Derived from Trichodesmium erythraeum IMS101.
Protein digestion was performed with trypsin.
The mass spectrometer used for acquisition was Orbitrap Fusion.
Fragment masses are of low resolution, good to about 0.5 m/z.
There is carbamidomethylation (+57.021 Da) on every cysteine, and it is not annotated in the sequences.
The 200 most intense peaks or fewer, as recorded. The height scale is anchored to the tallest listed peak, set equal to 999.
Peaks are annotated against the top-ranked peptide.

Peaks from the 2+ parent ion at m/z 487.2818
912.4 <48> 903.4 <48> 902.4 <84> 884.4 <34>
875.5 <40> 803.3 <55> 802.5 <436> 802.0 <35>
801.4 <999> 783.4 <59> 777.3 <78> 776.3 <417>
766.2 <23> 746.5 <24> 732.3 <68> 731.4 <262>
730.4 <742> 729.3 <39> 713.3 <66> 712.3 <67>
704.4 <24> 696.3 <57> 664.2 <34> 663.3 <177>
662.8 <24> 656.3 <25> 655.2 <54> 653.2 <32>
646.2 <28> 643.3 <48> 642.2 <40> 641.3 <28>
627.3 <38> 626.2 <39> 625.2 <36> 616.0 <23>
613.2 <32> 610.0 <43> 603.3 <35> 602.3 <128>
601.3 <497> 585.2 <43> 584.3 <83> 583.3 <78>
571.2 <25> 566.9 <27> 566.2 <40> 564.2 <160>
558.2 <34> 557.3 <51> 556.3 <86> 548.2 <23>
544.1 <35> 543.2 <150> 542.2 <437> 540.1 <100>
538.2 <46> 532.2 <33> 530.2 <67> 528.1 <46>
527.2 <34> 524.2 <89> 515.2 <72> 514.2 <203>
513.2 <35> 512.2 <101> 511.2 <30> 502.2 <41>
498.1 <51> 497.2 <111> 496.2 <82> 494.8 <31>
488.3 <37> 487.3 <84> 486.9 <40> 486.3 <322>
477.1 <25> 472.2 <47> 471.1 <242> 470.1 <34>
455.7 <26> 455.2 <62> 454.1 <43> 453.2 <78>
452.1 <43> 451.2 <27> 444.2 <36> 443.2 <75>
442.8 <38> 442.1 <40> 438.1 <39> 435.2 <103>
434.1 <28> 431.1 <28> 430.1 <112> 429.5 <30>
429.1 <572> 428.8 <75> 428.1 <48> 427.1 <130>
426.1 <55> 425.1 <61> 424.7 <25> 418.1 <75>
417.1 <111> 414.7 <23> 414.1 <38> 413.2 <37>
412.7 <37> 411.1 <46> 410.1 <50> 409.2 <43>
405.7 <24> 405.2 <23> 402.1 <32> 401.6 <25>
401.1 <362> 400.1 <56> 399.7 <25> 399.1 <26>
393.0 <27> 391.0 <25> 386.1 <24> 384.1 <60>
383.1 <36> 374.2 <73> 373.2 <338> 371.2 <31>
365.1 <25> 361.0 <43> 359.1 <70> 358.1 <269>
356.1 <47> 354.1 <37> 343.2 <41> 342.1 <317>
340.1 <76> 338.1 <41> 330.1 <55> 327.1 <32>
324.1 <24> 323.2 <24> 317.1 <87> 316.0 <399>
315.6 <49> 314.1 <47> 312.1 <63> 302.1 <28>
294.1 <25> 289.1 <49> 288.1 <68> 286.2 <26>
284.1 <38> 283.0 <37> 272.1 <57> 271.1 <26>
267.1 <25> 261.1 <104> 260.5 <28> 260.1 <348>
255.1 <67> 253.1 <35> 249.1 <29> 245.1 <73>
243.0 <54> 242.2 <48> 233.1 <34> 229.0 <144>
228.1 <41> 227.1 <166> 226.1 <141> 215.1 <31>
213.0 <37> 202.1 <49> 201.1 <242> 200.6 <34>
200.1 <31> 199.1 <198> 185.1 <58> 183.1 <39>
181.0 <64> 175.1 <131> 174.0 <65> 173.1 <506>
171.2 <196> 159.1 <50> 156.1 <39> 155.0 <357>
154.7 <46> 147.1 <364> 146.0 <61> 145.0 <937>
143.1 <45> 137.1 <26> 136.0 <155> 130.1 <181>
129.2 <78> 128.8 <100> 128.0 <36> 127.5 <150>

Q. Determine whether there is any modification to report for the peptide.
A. The answer is no.

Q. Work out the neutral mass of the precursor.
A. Taking the proton mass 1.00728 off the m/z and then multiplying by 2 gives 972.549 Da.

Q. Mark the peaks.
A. 147.1 is y(1)+ +K, 260.1 is y(2)+ +I, 601.3 is y(5)+ +DIL, 730.4 is y(6)+ +E, 801.4 is y(7)+ +A, 401.1 is y(7)++, 902.4 is y(8)+ +T, 173.1 is b(2)+ +AT, 130.1 is y(1)-NH3+, 155.0 is b(2)-H2O+, 226.1 is b(3)-H2O+, 470.1 is b(5)-H2O+, 696.3 is b(7)-H2O+, 145.0 is a(2)+, 373.2 is b(4)+ or y(3)+, 602.3 is y(5)+ isotope, 731.4 is y(6)+ isotope, 903.4 is y(8)+ isotope

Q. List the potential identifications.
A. ATAEDILIK (confidence 99%)

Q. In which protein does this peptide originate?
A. Uncharacterized protein (Tery_1943, Q113X7), residues 185 to 193.